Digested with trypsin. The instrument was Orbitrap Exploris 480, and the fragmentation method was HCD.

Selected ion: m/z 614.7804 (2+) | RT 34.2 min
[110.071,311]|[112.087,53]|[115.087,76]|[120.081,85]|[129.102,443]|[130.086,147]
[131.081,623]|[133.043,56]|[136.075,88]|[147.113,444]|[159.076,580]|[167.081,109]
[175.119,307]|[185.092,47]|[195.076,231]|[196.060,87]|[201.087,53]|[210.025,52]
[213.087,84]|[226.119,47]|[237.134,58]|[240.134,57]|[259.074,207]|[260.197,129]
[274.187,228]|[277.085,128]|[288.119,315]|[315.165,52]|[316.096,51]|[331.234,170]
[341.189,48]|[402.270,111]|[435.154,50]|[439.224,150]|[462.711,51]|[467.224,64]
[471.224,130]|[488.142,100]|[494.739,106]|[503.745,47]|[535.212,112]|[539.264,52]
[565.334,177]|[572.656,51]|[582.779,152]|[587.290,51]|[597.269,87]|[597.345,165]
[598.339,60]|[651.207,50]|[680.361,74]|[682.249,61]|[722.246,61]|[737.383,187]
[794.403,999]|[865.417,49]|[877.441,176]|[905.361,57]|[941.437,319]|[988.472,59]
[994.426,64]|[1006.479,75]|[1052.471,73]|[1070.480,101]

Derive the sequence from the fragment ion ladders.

Precursor m/z 614.7804, charge 2+, neutral mass 1227.546 Da.

y ladder (C-terminus first), start = water + proton (19.018):
y1 147.113: +128.095 = K
y2 260.197: +113.084 = L/I
y3 331.234: +71.037 = A
y4 402.270: +71.036 = A
y5 565.334: +163.064 = Y
y6 680.361: +115.027 = D
y7 737.383: +57.022 = G
y8 794.403: +57.020 = G
y9 941.437: +147.034 = M(+15.99)
y10 1070.480: +129.043 = E
Last y ion to MH+: 158.07 = a gap that could be A + S, or G + T

b series read N-terminus first; origin at a proton (1.007):
b2 159.076: +158.069 = a gap that could be A + S, or G + T
b3 288.119: +129.043 = E
b4 435.154: +147.035 = M(+15.99)

The steps fix [gap 158.069]EM[+15.9949]GGDYAALK, where a mass stands for residues that they leave open. I and L are not distinguished.

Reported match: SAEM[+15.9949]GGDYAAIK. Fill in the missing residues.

The gap of 158.069 is SA, calculated 158.069.
The whole peptide comes to 1227.544 Da, against 1227.546 measured.

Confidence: confident
Fragment assignments: 794.403 = y(8), 131.081 = a(2), 159.076 = b(2), 147.113 = y(1), 129.102 = y(1)-H2O, 941.437 = y(9), 288.119 = b(3), 259.074 = int(EM[+15.9949]-H2O), 737.383 = y(7), 565.334 = y(5), 877.441 = y(9)-CH4SO, 331.234 = y(3), 582.779 = prec-CH4SO^2, 439.224 = y(9)-CH4SO^2, 130.086 = y(1)-NH3, 471.224 = y(9)^2, 260.197 = y(2), 277.085 = int(EM[+15.9949]), 402.270 = y(4), 1070.480 = y(10), 136.075 = imm Y, 1006.479 = y(10)-CH4SO, 680.361 = y(6), 1052.471 = y(10)-H2O, 905.361 = b(10)-CH4SO, 201.087 = int(AE), 462.711 = y(9)-NH3^2, 435.154 = b(4)